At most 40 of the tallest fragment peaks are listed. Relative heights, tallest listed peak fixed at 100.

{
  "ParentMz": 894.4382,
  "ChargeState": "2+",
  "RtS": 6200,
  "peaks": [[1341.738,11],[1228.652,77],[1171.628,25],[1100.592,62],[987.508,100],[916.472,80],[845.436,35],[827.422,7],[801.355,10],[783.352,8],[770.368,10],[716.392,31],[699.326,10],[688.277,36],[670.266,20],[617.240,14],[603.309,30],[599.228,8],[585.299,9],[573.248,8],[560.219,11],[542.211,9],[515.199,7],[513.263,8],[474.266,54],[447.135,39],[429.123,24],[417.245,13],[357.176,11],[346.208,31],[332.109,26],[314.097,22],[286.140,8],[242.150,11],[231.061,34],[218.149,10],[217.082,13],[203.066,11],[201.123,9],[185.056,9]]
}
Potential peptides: {"DDTDLGALAAEIEGAGAAK": "confident, 99%"}
Molecular formula: C74H122N20O31
Calculated monoisotopic mass: 1786.8585 Da
Error: +1.9 ppm
Explained intensity: 94%
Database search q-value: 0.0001
Order taken from the database: G16-A17, A18-K19
Interpreted peaks: 218.149 (y2), 346.208 (y4), 417.245 (y5), 474.266 (y6), 603.309 (y7), 716.392 (y8), 845.436 (y9), 916.472 (y10), 987.508 (y11), 1100.592 (y12), 1171.628 (y13), 1228.652 (y14), 1341.738 (y15), 231.061 (b2), 332.109 (b3), 447.135 (b4), 560.219 (b5), 617.240 (b6), 688.277 (b7), 801.355 (b8), 201.123 (y2-NH3), 585.299 (y7-H2O), 827.422 (y9-H2O), 314.097 (b3-H2O), 429.123 (b4-H2O), 542.211 (b5-H2O), 599.228 (b6-H2O), 670.266 (b7-H2O), 783.352 (b8-H2O), 203.066 (a2), 217.082 (internal DT), 242.150 (internal LGA), 286.140 (internal DLG), 357.176 (internal DLGA)

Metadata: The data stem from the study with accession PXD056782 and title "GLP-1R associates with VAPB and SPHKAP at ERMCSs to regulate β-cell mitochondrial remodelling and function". The sample analysed here came from Rattus norvegicus. Experimental condition: material: beta cell line (insulinoma cells); extract: anti-FLAG co-immunoprecipitate, on-bead tryptic digest. Digestion of the proteins employed trypsin. The peptide ions were fragmented by HCD; the mass spectrometer was Q Exactive.